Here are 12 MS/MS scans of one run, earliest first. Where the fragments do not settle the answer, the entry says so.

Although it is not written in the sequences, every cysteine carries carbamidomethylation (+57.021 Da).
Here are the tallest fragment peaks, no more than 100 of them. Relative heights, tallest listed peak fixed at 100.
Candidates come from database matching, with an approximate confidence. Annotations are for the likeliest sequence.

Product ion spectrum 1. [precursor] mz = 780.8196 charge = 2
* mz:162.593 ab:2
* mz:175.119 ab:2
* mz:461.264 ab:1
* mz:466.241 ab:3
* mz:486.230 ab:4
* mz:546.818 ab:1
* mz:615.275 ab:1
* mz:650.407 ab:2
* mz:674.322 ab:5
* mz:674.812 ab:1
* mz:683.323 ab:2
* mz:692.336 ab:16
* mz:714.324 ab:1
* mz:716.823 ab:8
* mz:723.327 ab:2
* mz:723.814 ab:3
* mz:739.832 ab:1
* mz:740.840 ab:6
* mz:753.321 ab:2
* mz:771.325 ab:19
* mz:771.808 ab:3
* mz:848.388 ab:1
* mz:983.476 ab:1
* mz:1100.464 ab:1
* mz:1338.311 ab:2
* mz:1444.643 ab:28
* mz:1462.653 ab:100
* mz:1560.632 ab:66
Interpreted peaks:
y(1) 175.119
y(3) 466.241
b(4) 486.230
b(5) 615.275
y(5)-H2O 674.322
y(5) 692.336
b(7)-H3PO4 771.325
prec-H2O 2+ 771.808
y(7)-H3PO4 848.388
prec 1560.632
Best match: DRVDESS(ph)PEYQR (prob. 0.80) / DRVDES(ph)SPEYQR (prob. 0.10)

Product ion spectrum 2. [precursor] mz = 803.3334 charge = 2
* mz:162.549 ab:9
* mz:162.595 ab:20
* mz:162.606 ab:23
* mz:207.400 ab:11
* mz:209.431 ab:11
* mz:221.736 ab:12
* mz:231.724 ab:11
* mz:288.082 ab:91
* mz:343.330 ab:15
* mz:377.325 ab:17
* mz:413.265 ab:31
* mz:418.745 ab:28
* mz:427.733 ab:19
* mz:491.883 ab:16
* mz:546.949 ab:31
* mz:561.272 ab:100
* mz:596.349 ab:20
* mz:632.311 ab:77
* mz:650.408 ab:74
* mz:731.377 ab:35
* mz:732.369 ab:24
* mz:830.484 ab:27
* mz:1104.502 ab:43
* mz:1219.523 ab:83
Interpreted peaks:
b(3) 288.082
y(5) 561.272
y(6) 632.311
y(7) 731.377
y(10) 1104.502
y(11) 1219.523
Best match: DGDVDDEEVAGQSNR (prob. 0.90)
Precursor mass error: -1.7 ppm; Residues the ladder does not order: D1-D3, D6-E8, G11-R15

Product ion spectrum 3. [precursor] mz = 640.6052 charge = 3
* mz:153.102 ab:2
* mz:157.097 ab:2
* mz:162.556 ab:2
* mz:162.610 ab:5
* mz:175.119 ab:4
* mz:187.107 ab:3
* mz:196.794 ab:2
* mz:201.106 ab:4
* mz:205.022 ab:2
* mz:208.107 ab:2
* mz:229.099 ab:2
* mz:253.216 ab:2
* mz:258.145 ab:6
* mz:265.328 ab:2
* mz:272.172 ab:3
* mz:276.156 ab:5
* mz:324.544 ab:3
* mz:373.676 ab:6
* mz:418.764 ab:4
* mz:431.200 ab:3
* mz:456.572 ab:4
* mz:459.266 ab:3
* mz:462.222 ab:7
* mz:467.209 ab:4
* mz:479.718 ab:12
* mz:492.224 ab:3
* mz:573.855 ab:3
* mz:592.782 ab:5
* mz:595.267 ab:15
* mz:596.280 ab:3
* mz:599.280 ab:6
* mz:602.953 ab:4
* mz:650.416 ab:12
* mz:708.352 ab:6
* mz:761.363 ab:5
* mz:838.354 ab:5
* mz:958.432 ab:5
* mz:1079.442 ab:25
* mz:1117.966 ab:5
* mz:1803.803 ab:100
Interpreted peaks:
a(2) 201.106
b(2) 229.099
y(2)-H2O 258.145
y(2) 276.156
y(6) 2+ 373.676
y(4) 462.222
b(4) 467.209
y(8) 2+ 479.718
b(5) 595.267
y(5) 599.280
b(6) 708.352
b(15)-H3PO4 2+ 838.354
y(8) 958.432
Best match: PMTHQLSS(ph)PDFHGEEK (prob. 0.75) / PMTHQLS(ph)SPDFHGEEK (prob. 0.25)

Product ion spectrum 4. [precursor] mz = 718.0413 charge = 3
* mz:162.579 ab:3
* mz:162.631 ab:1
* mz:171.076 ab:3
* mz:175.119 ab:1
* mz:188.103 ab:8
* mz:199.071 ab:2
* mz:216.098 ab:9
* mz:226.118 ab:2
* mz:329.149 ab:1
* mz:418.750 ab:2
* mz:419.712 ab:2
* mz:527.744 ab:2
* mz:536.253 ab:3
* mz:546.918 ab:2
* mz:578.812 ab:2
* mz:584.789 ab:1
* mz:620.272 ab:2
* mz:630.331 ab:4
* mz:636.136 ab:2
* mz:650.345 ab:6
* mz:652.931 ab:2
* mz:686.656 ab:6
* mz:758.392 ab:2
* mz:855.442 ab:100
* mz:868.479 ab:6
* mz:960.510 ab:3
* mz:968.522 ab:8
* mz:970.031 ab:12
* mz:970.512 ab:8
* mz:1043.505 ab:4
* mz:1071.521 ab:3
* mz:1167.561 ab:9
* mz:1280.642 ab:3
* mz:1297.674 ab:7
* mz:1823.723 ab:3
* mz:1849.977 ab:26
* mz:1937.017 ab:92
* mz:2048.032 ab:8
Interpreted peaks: no assignments
Best match: not identified

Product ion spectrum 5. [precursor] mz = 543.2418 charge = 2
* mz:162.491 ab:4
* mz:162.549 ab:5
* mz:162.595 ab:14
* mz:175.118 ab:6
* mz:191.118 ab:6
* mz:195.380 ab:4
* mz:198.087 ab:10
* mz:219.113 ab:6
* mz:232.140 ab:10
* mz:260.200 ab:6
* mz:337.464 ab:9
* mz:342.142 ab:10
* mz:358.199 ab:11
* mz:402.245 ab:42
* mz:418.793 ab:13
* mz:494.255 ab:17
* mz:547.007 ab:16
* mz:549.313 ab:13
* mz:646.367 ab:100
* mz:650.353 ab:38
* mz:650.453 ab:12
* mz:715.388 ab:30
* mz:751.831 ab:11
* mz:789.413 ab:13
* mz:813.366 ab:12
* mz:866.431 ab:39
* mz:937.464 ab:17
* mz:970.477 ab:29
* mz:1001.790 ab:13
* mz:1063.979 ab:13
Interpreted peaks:
y(1) 175.118
y(2) 232.140
b(4)-H3PO4 342.142
y(7)-H3PO4 2+ 358.199
y(4) 402.245
prec-H3PO4 2+ 494.255
y(5) 549.313
y(6) 646.367
y(7)-H3PO4 715.388
y(7) 813.366
Best match: SGQS(ph)PFGLGR (prob. 0.99)
Precursor mass error: -1.1 ppm; Residues the ladder does not order: S1-Q3, G7-L8

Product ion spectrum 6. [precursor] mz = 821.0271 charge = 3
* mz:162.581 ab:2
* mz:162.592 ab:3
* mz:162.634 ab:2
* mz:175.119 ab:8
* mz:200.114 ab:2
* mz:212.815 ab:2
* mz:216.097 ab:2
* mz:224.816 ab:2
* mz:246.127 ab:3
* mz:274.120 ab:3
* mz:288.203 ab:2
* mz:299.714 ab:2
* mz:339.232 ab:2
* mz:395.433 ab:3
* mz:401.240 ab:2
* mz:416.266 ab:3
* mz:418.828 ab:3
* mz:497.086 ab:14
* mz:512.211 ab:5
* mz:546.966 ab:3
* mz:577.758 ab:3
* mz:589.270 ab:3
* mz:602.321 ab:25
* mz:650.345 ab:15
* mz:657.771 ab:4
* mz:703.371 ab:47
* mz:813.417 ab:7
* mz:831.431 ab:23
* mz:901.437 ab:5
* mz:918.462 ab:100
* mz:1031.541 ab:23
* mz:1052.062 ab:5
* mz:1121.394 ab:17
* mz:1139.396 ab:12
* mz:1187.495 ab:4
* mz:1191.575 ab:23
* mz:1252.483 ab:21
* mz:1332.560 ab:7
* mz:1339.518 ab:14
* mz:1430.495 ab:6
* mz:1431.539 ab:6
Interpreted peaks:
y(1) 175.119
internal SQ 216.097
internal LC-CO 246.127
internal LC 274.120
y(2) 288.203
y(5) 602.321
y(6) 703.371
y(7)-H2O 813.417
y(7) 831.431
y(8)-NH3 901.437
y(8) 918.462
y(9) 1031.541
b(10)-H2O 1139.396
y(10) 1191.575
b(11)-H2O 1252.483
Best match: DLNRSDS(ph)DSSLCISQTGEQLR (prob. 0.35) / DLNRS(ph)DSDSSLCISQTGEQLR (prob. 0.30) / DLNRSDSDS(ph)SLCISQTGEQLR (prob. 0.20) / DLNRSDSDSS(ph)LCISQTGEQLR (prob. 0.05)

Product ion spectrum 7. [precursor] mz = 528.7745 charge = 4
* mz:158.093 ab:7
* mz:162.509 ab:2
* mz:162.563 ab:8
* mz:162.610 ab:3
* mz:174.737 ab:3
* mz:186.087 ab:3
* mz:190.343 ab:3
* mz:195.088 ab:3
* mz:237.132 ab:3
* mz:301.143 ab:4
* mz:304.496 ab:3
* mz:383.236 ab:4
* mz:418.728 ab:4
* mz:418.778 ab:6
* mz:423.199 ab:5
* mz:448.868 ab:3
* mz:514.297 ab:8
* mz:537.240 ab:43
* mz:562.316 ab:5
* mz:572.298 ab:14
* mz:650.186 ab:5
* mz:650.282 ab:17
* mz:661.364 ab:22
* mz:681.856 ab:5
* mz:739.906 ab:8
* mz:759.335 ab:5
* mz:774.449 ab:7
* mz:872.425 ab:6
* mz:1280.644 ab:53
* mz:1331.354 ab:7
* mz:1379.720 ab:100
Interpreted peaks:
y(1)-NH3 158.093
b(2) 195.088
internal VH 237.132
b(4) 423.199
b(5) 537.240
y(10) 2+ 572.298
y(12)-NH3 2+ 681.856
y(11) 1280.644
y(12) 1379.720
Best match: HGEVNPVVHFFRSLGSSSR (prob. 0.90)
Precursor mass error: +1.3 ppm; Residues the ladder does not order: H1-G2, E3-V4, P6-V7, F10-R19

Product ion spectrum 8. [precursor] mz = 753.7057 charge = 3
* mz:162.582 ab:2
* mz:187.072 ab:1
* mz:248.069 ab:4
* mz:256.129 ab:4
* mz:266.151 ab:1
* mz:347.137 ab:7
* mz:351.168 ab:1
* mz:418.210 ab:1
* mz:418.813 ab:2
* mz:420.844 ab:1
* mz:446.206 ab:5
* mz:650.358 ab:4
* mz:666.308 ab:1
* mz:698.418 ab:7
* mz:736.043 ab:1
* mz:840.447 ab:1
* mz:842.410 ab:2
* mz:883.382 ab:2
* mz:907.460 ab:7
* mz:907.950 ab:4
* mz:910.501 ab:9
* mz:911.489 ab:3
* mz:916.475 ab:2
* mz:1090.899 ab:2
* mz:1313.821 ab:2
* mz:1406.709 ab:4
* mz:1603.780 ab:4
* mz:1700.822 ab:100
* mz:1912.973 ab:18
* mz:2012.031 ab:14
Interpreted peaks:
b(2) 248.069
b(3) 347.137
y(3)-NH3 418.210
b(4) 446.206
y(14)-NH3 2+ 842.410
y(15) 2+ 907.460
y(13) 1603.780
y(14) 1700.822
y(16) 1912.973
y(17) 2012.031
Best match: SCVVIPCSFTYPSGIRPYR (prob. 0.90)
Precursor mass error: -1.0 ppm; Residues the ladder does not order: S1-C2, C7-R19

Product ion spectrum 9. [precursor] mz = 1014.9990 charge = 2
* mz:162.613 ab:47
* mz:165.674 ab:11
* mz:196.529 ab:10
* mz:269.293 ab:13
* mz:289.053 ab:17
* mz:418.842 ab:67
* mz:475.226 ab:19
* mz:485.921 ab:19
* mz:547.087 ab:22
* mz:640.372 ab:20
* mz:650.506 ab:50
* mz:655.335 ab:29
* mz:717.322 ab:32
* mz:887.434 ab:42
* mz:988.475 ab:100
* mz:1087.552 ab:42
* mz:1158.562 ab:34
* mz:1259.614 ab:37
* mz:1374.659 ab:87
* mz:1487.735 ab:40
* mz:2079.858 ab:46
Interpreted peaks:
y(4) 475.226
b(6) 655.335
y(6) 717.322
y(8) 887.434
y(9) 988.475
y(10) 1087.552
y(11) 1158.562
y(12) 1259.614
y(13) 1374.659
y(14) 1487.735
Best match: N(deam)GLQQLDTAVTGLNQGQDR (prob. 0.80) / none of these (prob. 0.20)

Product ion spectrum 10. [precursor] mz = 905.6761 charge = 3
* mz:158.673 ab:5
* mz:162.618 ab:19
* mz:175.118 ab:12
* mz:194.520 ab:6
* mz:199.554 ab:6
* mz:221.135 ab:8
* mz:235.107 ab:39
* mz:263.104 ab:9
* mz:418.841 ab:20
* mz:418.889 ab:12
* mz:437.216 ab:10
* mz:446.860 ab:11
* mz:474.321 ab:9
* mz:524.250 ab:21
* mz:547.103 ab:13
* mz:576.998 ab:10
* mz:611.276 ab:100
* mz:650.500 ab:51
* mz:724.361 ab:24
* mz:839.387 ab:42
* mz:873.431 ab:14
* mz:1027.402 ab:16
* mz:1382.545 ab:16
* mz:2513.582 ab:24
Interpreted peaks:
y(1) 175.118
a(2) 235.107
b(2) 263.104
y(3) 437.216
y(4) 524.250
y(5) 611.276
y(6) 724.361
y(7) 839.387
y(12)-H3PO4 1382.545
Best match: DFNNWKDWEDDS(ph)DEDLSSFDR (prob. 0.90)
Precursor mass error: -0.6 ppm; Residues the ladder does not order: D1-F2, N3-E14, F19-D20

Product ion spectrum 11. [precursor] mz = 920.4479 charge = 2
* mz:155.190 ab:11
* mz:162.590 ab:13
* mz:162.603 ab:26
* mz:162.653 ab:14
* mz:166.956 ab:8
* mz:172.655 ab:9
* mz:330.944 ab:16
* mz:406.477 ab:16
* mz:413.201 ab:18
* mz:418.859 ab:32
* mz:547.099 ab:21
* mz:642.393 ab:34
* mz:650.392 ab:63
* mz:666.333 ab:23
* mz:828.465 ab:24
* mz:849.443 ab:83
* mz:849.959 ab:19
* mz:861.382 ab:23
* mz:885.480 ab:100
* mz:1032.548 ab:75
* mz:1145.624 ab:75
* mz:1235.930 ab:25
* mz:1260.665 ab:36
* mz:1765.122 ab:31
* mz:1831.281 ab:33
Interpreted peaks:
internal PSLD 413.201
y(6) 642.393
y(8) 828.465
y(9) 885.480
y(10) 1032.548
y(11) 1145.624
y(12) 1260.665
Best match: TT(ph)PSLDLFGADLPAVSR (prob. 0.60) / T(ph)TPSLDLFGADLPAVSR (prob. 0.15) / TTPS(ph)LDLFGADLPAVSR (prob. 0.15)

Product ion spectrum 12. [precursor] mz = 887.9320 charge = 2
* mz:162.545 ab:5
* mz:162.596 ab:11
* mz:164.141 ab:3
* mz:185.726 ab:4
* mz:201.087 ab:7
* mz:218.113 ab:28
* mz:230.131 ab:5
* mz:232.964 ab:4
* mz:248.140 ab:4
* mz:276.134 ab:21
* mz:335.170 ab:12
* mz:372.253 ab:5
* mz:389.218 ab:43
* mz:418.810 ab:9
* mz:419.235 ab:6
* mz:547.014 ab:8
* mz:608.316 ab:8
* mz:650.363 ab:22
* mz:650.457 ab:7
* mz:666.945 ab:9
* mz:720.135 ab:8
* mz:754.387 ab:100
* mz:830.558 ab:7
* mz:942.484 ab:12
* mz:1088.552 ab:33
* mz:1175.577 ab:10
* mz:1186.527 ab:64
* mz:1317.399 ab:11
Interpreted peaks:
y(2)-NH3 201.087
y(2) 218.113
a(2) 248.140
b(2) 276.134
b(3) 389.218
internal PPVGWA 608.316
y(7) 754.387
y(11)-H3PO4 1088.552
y(12)-H3PO4 1175.577
y(11) 1186.527
Best match: QFLISPPAS(ph)PPVGWAQ (prob. 0.80) / QFLIS(ph)PPASPPVGWAQ (prob. 0.05)

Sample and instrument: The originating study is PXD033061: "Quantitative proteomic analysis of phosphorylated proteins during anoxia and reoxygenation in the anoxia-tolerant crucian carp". Sample organism: Carassius carassius. Conditions of this sample: material: brain; extract: phosphopeptides (TiO2 enrichment). Enzymatic digestion was performed using trypsin. Instrument used: Q Exactive.